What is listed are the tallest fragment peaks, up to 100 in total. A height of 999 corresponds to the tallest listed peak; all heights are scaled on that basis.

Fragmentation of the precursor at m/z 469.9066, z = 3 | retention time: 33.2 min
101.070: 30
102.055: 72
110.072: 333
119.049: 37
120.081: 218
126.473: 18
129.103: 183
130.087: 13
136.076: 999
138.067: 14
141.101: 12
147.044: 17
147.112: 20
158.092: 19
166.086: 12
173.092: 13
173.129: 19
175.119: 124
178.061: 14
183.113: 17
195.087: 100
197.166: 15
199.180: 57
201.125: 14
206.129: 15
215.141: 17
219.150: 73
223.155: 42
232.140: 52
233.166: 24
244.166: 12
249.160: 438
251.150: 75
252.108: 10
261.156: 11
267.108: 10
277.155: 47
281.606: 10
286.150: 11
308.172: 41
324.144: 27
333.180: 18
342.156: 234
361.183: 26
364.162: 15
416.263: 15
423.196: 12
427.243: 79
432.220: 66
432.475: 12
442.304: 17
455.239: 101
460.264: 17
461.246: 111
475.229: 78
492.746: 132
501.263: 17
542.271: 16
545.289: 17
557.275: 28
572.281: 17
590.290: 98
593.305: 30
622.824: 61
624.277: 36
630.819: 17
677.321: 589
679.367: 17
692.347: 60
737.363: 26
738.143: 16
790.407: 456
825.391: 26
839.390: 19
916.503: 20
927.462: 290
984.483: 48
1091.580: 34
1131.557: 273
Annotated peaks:
175.12  y1+
461.25  y4+
590.29  y5+
677.32  y6+
790.41  y7+
927.46  y8+
984.48  y9+
492.75  y9++
1131.56  y10+
622.82  y11++
277.16  b2+
158.09  y1-NH3+
286.15  y2-NH3+
572.28  y5-H2O+
557.28  y10-H2O++
249.16  a2+
173.13  internal-LS-CO
183.11  internal-LS-H2O
195.09  internal-GH
201.13  internal-LS
223.16  internal-HL-CO
251.15  internal-HL
308.17  internal-GHL
342.16  internal-FGH
455.24  internal-LFGH
101.07  Q immonium
102.06  E immonium
110.07  H immonium
120.08  F immonium
136.08  Y immonium
Sequence: YLFGHLSEGTQR
Reliability: 99%
Competing matches: nothing close
Calculated mass: 1406.6943 Da
Precursor mass error: +2.6 ppm
Share of listed intensity explained: 78%
Source protein: ribonuclease Z (SMACR_05302, A0A8S9A0I5)
Protein's organism: Sordaria macrospora
Neutral mass: 1406.698 Da

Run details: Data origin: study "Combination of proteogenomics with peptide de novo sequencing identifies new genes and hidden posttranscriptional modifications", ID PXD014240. The sample analysed here came from Sordaria macrospora. Sample conditions: strain: R19027 (wild type); genotype: wild type; genome: PRJNA391581; material: mycelium; time: 7 days; medium: BMM liquid medium; method: trypsin digestion, pH 8. The proteins had been digested by trypsin.